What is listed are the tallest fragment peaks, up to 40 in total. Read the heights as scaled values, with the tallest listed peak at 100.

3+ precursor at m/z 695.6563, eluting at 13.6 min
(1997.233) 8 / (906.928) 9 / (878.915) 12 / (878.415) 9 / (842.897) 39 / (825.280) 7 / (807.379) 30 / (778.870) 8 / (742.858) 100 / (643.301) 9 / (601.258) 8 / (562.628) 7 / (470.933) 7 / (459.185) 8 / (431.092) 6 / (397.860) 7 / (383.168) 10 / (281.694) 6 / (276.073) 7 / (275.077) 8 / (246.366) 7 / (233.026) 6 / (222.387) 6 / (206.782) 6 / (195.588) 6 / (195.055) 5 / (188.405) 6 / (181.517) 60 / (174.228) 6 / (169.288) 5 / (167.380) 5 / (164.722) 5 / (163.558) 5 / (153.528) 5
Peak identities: 742.858 (y(16)++), 807.379 (y(17)++), 842.897 (y(18)++), 878.415 (y(19)++), 906.928 (y(20)++), 601.258 (b(8)+), 383.168 (b(6)-H2O+), 878.915 (y(19)++ isotope)
Proposed sequence: ASGGGAAEPPNAERGASGSAGGEK
Chance of being right: 60%
Runners-up: something else - 40%
Precursor neutral mass: 2083.947 Da

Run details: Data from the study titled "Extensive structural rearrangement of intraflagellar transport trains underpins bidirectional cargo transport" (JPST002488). Species of origin: Chlamydomonas reinhardtii. Recorded for this sample: strain: CC-4422 (dhc1b-3, mt+); genotype: dhc1b-3 temperature-sensitive dynein-2 heavy chain mutant; material: cilia; treatment: 34 °C for 10 hours, in situ DSSO cross-linking; medium: Tris-acetate-phosphate (TAP); extract: DSSO cross-linked peptides, size exclusion chromatography fraction; fraction: SEC C4. The digesting enzyme was trypsin. MS instrument: Orbitrap Eclipse.